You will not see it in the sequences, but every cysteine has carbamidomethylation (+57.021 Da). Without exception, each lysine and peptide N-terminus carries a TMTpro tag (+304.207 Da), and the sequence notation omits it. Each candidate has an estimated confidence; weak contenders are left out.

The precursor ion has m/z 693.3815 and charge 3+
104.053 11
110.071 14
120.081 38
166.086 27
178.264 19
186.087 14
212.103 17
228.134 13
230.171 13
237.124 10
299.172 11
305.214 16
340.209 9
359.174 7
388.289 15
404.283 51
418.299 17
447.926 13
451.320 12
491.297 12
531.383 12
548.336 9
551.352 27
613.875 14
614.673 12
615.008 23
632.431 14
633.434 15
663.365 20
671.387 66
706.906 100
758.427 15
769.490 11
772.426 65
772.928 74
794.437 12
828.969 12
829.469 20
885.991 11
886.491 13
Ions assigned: immonium M 104.053 | immonium F 120.081 | y1 166.086 | internal NA 186.087 | internal LN 228.134 | y2 237.124 | internal LNA 299.172 | whole tag 305.214 | internal MLN 359.174 | b1 404.283 | internal DK 548.336 | b2 551.352 | b5(2+) 613.875 | internal DKD 663.365 | b6(2+) 671.387 | b7(2+) 706.906 | b8(2+) 772.426 | b8(2+)+i 772.928 | b4 794.437 | b9(2+) 828.969 | b9(2+)+i 829.469 | b10(2+) 885.991 | b10(2+)+i 886.491
ID: VFQDKDAMLNAAF (confidence 0.99)
Modified residues: only the fixed ones
Molecular formula: C82[13C]14H150N18[15N]4O26S
Calculated mass: 2077.1163 Da
Mass error: +3.0 ppm
Bond coverage: 11 of 12
From protein: Delta(3,5)-Delta(2,4)-dienoyl-CoA isomerase, mitochondrial (Ech1, O35459)
Specificity: one end was not made by the enzyme
Order taken from the database: Q3-D4

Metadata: The sample was prepared from Mus musculus. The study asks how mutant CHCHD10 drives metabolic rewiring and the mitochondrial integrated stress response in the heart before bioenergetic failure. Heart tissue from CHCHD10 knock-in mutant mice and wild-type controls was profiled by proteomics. Experimental condition: material: heart. Peptides were generated by digestion with trypsin. Recorded with HCD fragmentation (instrument: Orbitrap Fusion Lumos).